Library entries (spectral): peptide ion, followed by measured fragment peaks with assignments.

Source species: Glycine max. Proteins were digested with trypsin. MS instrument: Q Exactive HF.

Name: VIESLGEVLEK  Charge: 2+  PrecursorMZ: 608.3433
#1 86.097/100 imm L/I
#2 185.165/61 a2
#3 136.076/29
#4 120.081/19
#5 129.102/18 y1-H2O
#6 213.159/18 b2
#7 199.180/14
#8 1003.530/13 y9
#9 229.155/12
#10 110.072/11
#11 674.370/11 y6
#12 84.081/9 imm K-NH3
#13 874.486/9 y8
#14 147.113/8 y1
#15 389.238/8 y3
#16 191.082/8
#17 159.091/7
#18 565.279/7
#19 225.042/6
#20 249.160/6
#21 239.094/6
#22 276.154/6 y2
#23 227.175/6
#24 258.144/6 y2-H2O
#25 175.119/6
#26 130.086/6 y1-NH3
#27 322.156/6
#28 333.192/5
#29 488.306/5 y4
#30 84.045/5 imm E-H2O
#31 102.055/5 imm E
#32 215.140/5 int(IE-CO)
#33 130.065/5
#34 787.464/4
#35 286.140/4 int(GEV)
#36 243.134/4 int(IE)
#37 875.478/4
#38 312.156/4 int(IES-H2O)
#39 201.123/4 int(SL)
#40 187.071/3 int(GE)
#41 199.072/3
#42 173.128/3 int(SL-CO)
#43 185.129/3
#44 751.353/3
#45 92.359/3
#46 597.289/3
#47 87.056/3
#48 101.071/3
#49 240.134/3
#50 171.113/3 int(LG)
#51 245.130/3
#52 167.055/3
#53 143.118/3 int(LG-CO)
#54 985.509/3 y9-H2O
#55 299.061/2
#56 857.419/2
#57 216.098/2
#58 330.165/2 int(IES)
#59 183.148/2
#60 217.133/2
#61 104.053/2
#62 231.096/2
#63 157.133/2
#64 429.219/2
Reliability: almost certain

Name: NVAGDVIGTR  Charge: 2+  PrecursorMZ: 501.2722
#1 186.124/100 a2
#2 788.426/58 y8
#3 72.082/38 imm V
#4 214.119/26 b2
#5 717.389/21 y7
#6 545.341/18 y5
#7 169.097/18
#8 141.102/16
#9 88.040/14 imm D
#10 127.087/9
#11 86.097/8 imm L/I
#12 175.119/8 y1
#13 446.273/7 y4
#14 333.187/6 y3
#15 343.160/5 int(VAGD)
#16 70.066/5
#17 285.156/5 b3
#18 897.477/5
#19 315.166/4
#20 316.161/4 y3-NH3
#21 660.373/4 y6
#22 244.092/4 int(AGD)
#23 129.103/3
#24 87.056/3 a1
#25 197.092/3 b2-NH3
#26 110.071/3
#27 143.119/3 int(VA-CO)
#28 790.422/2
#29 115.051/2
#30 226.119/2
#31 136.076/2
#32 268.129/2 b3-NH3
#33 267.144/2 b3-H2O
#34 183.112/2
#35 272.123/1 int(GDV)
#36 101.071/1
#37 429.248/1 y4-NH3
#38 171.113/1 int(VA)
#39 187.109/1
#40 120.081/1
#41 100.076/1
#42 548.277/1
#43 147.113/1
Reliability: almost certain

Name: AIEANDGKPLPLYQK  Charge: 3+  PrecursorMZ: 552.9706
#1 157.134/100 a2
#2 648.371/40 y5
#3 129.102/31 y1-H2O
#4 858.510/30 y7
#5 185.129/24 b2
#6 136.076/15 imm Y
#7 258.144/14 y2-NH3
#8 438.235/13 y3
#9 211.144/12 int(PL)
#10 183.149/10 int(PL-CO)
#11 186.122/10 int(GK)
#12 147.113/9 y1
#13 297.119/9
#14 257.161/8 y2-H2O
#15 275.171/8 y2
#16 374.207/7 int(PLY)
#17 173.092/7 int(EA-CO)
#18 183.077/7 int(EA-H2O)
#19 292.129/7 int(YQ)
#20 502.266/7 int(PLYQ)
#21 130.086/7 y1-NH3
#22 230.077/6 int(ND)
#23 215.139/6 int(IE-CO)
#24 283.139/6
#25 412.146/5
#26 155.081/5
#27 862.429/4
#28 201.087/4 int(EA)
#29 301.151/4 int(DGK)
#30 243.134/4 int(IE)
#31 1043.627/4 y9
#32 551.319/4 y4
#33 825.412/4
#34 227.175/4
#35 807.401/3
#36 314.171/3 b3
#37 584.348/3 int(PLPLY)
#38 287.099/3 int(NDG)
#39 631.354/3
#40 199.180/3
#41 421.281/3 int(PLPL)
#42 452.142/3
#43 737.395/3
#44 761.459/3 y6
#45 715.381/3
#46 692.330/3
#47 181.097/3
#48 186.087/3 int(AN)
#49 240.134/3
#50 218.096/3
#51 170.092/3
#52 138.054/3
#53 841.481/2 y7-NH3
#54 556.351/2
#55 1035.544/2
#56 308.198/2 int(PLP)
#57 712.414/2
#58 246.091/2
#59 1272.689/2 y11
#60 226.119/2
#61 301.116/2 int(AND)
#62 469.164/2
#63 511.290/1
#64 120.081/1
Reliability: almost certain